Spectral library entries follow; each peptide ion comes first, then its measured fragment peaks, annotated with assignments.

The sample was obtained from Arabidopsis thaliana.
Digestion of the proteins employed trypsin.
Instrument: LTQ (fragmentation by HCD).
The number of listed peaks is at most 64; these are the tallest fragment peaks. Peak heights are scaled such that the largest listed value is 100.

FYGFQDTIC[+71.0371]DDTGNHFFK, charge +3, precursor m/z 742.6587
  1474.69 / 7
  1367.59 / 5 [y11]
  1318.73 / 9
  1317.74 / 7
  1264.55 / 9
  1263.56 / 7
  1254.51 / 20 [y10]
  1131.64 / 9
  1080.46 / 8 [y9]
  1026.53 / 6
  965.44 / 9 [y8]
  927.45 / 17
  860.45 / 8
  854.50 / 9
  850.41 / 6 [y7]
  843.39 / 7
  809.44 / 8
  752.90 / 6
  750.37 / 6
  627.75 / 5
  613.33 / 35
  578.30 / 7 [y4]
  549.22 / 6
  463.22 / 8
  441.25 / 7 [y3]
  368.16 / 6 [b3]
  344.12 / 6
  328.22 / 11
  311.14 / 11 [b2]
  310.21 / 11
  302.13 / 41
  300.16 / 15
  299.17 / 6
  294.18 / 7 [y2]
  283.14 / 51 [a2]
  245.13 / 7
  244.17 / 13
  244.09 / 7
  230.08 / 21
  229.12 / 11
  227.17 / 6
  217.13 / 5
  216.10 / 7
  214.12 / 12
  211.14 / 6
  202.08 / 17
  201.12 / 16
  187.14 / 6
  186.12 / 6
  183.15 / 14
  177.10 / 15
  175.12 / 13
  159.09 / 11
  159.08 / 16
  147.11 / 19 [y1]
  147.06 / 9
  145.06 / 6
  143.12 / 13
  136.08 / 100 [imm. Y]
  130.09 / 6 [y1-NH3]
  129.10 / 64 [y1-H2O]
  127.09 / 7
  127.05 / 7
  120.08 / 97 [imm. F]
Probability correct: 0.90